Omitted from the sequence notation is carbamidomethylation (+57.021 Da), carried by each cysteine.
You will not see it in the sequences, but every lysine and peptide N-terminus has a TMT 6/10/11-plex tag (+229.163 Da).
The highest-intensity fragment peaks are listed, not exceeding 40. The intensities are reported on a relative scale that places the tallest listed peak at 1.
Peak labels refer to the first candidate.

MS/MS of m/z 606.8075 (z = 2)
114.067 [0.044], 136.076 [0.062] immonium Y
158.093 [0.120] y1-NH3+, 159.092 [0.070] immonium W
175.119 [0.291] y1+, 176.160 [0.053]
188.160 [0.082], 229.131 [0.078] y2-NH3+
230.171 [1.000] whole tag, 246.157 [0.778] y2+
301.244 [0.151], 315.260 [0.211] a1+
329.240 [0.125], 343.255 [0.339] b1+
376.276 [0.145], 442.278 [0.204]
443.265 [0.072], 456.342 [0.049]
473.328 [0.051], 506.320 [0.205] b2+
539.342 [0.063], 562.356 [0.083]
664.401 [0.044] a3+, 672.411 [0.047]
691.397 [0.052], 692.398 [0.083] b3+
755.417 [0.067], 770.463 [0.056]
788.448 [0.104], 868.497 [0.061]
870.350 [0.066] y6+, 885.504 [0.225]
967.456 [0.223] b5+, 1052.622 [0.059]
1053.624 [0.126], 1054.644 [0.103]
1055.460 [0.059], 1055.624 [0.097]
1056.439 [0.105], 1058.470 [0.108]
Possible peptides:
- LYWCDAR (99%)
Calculated monoisotopic mass: 1211.5960 Da
Error: +3.6 ppm
Share of listed intensity explained: 60%
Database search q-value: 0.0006

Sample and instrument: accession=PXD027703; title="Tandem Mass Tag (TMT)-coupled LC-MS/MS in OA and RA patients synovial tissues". Origin (species): Homo sapiens. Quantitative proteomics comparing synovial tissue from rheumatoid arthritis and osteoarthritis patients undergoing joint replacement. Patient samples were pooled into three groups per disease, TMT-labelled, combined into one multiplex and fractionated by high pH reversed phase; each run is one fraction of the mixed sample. Sample conditions: run type: fraction series; material: synovial tissue; mixed groups: rheumatoid arthritis pools and osteoarthritis pools; extract: high pH reversed-phase peptide fraction. Digestion: trypsin. Data were collected with HCD fragmentation on Q Exactive.